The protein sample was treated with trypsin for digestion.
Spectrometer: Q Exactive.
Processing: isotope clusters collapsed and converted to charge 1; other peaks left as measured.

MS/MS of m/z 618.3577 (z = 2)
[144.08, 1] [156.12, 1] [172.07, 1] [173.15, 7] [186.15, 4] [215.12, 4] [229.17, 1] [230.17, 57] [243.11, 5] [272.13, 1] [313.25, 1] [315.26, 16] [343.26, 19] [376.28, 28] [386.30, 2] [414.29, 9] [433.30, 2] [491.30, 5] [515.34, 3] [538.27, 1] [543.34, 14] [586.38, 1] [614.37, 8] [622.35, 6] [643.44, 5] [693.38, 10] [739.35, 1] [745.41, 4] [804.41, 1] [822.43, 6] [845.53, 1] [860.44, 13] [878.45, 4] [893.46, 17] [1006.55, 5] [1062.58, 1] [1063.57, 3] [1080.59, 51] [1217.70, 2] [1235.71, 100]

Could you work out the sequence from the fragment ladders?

The precursor's neutral mass is 1234.701 Da, given m/z 618.3577 and charge 2+.

The y ions, taken from the C-terminus, build up from water plus a proton (19.018):
y1 376.28: +357.26 = K(+229.16)
y2 491.30: +115.02 = D
y3 622.35: +131.05 = M
y4 693.38: +71.03 = A
y5 822.43: +129.05 = E
y6 893.46: +71.03 = A
MH+ minus the last y ion: 342.25 = L/I with the terminal +229.16

b-ion ladder, read starting at the N-terminus, from a single proton (1.007):
b1 343.26: +342.25 = L/I with the terminal +229.16
b2 414.29: +71.03 = A
b3 543.34: +129.05 = E
b4 614.37: +71.03 = A
b5 745.41: +131.04 = M
b6 860.44: +115.03 = D
Final b -> MH+ less water: 357.26 = K(+229.16)

The matching sequence is [+229.1629]-IAEAMDK[+229.1629], which has a calculated mass of 1234.700 Da. The masses do not tell L from I, so that choice is not read from the ladders.

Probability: 0.99
Peaks accounted for: 1235.71: p, 230.17: whole tag, 376.28: y1, 343.26: b1, 893.46: y6, 315.26: a1, 543.34: b3, 860.44: b6, 693.38: y4, 414.29: b2, 614.37: b4, 822.43: y5, 622.35: y3, 491.30: y2, 745.41: b5, 515.34: a3, 386.30: a2, 586.38: a4, 804.41: y5-H2O, 272.13: internal-AEA